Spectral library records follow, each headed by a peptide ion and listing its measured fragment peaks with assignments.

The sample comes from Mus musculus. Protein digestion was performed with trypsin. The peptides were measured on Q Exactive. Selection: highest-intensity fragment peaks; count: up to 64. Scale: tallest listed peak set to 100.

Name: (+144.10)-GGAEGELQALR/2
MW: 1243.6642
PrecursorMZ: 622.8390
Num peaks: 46
101.071 16 Imm-Q
102.055 14 Imm-E
110.072 26
112.087 6 Imm-R-17
120.081 7
129.102 4
136.076 6
145.109 7 intact tag
155.082 4
158.092 19 y1-17
167.082 4
171.112 4
172.108 4
174.136 17 a1
175.119 67 y1
185.129 4 internal AL
187.072 13 internal EG
202.130 7 b1
242.150 6 internal LQ
248.088 4
259.153 7 b2
268.163 4
271.176 12 y2-17
279.861 4
291.215 13
301.199 5
302.195 21 a3
330.189 24 b3
342.214 5 y3-17
359.239 6 y3
459.233 26 b4
489.243 5
516.254 12 b5
600.383 23 y5
617.300 5 a6
645.296 56 b6
729.428 5 y6
758.380 23 b7
769.422 5 y7-17
786.448 31 y7
886.437 4 b8
915.487 7 y8
957.479 5 b9
986.521 6 y9
1043.547 21 y10
1100.568 100
Match probability: 99%

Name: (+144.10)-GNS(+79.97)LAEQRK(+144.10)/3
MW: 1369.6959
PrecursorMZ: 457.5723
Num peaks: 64
101.071 9 Imm-Q
101.088 9
102.055 22 Imm-E
110.072 65
112.087 28 Imm-R-17
120.081 9
129.066 9
129.102 11
145.109 30 intact tag
145.114 12
155.118 5
156.077 11
158.093 12
166.114 16
174.135 5 a1
175.119 55
198.107 4
228.185 9
235.646 36
239.162 15
240.165 17
241.093 10
272.172 4
279.678 9 y3-17^2
288.191 81 y3^2
291.216 48 y1
301.198 4
303.178 18
316.176 14 b2
346.186 25
373.189 5
385.196 40 b3-98
388.231 9 y5^2
388.268 5
403.206 5
408.709 10
418.911 10
420.219 9
424.915 100 precursor-98^3
425.891 26
430.290 11 y2-17
430.918 46
444.774 23 y6^2
470.287 12
479.284 19 y7-98^2
498.281 36 b4-98
500.770 16
509.776 4
536.307 12 y8-98^2
540.290 10
541.325 13
556.304 10
558.353 8 y3-17
564.816 49
569.319 23 b5-98
573.822 23
575.375 9 y3
587.329 5
698.358 10 b6-98
704.420 9 y4
775.455 10 y5
794.429 5
856.429 5
984.518 8
Match probability: 99%

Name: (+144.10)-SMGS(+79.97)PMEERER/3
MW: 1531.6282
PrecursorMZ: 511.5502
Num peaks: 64
101.088 7
102.055 22 Imm-E
104.053 5 Imm-M
110.072 17
112.087 26 Imm-R-17
120.081 4
129.055 4
143.082 23
145.109 29 intact tag
145.114 4
153.102 8
158.093 16 y1-17
167.082 5
175.119 81 y1
191.085 19
195.076 5
196.108 10
201.106 7
204.146 8 a1
219.080 6
224.103 5
226.119 6
230.635 17 y3^2
232.141 16 b1
239.162 4
254.161 4
269.125 5
279.145 7
279.645 100
286.151 28 y2-18
291.215 13
293.643 5
295.157 34 y4^2
304.162 13 y2
350.673 5 y5-18^2
359.678 4 y5^2
363.181 6 b2
420.203 6 b3
425.220 4
438.193 5
443.236 15 y3-17
465.211 7 y7-17^2
473.724 66 y7^2
478.891 37 precursor-98^3
484.279 5
484.895 22
489.226 61 b4-98
507.234 7
508.235 14 y8-98^2
536.747 19 y9-98^2
545.750 4
572.279 16 y4-17
586.281 6 b5-98
602.266 12 y10-98^2
645.783 56
654.787 15
658.316 13
683.311 13
701.323 31 y5-17
789.357 5
790.340 6
832.359 19 y6-17
1055.456 6
1380.180 4
Match probability: 99%

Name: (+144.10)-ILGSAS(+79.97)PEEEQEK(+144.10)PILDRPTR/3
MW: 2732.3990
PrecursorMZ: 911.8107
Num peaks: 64
102.055 5 Imm-E
110.072 6
112.087 17 Imm-R-17
120.081 11
145.109 100 intact tag
145.114 30
157.109 5 y1-18
175.119 32 y1
195.076 4
211.020 5
227.102 5 internal PE
230.197 32 a1
232.141 5
239.161 23
254.161 10 internal RP
258.193 52 b1
265.164 6 y4^2
291.215 5
329.193 5
365.741 11
371.277 13 b2
373.220 45 y3
395.204 5
428.299 14 b3
469.288 5
487.299 11
487.335 5 a4
497.321 15 b4-18
511.308 12 y4-18
512.294 19 y4-17
515.332 11 b4
529.321 60 y4
568.358 5 b5-18
586.369 6 b5
620.387 18 y9^2
655.390 32 b6-98
740.425 5 y11-17^2
748.938 6 y11^2
811.468 10
813.461 10 y12^2
869.971 6
873.807 10
877.980 12 y13^2
879.142 5 precursor-98^3
879.482 24
907.534 13
950.543 19 y8-17
961.509 5
967.568 5 y8
982.513 6 y15-17^2
983.012 17
991.028 29 y15^2
1025.537 5 y16-98^2
1026.040 11 y16-98^2 13C
1061.559 6
1104.573 5 y18-98^2
1111.576 9
1124.576 11
1133.081 20 y19-98^2
1142.594 5
1189.630 31 y20-98^2
1199.624 5
1237.656 15
1246.168 18
Match probability: 99%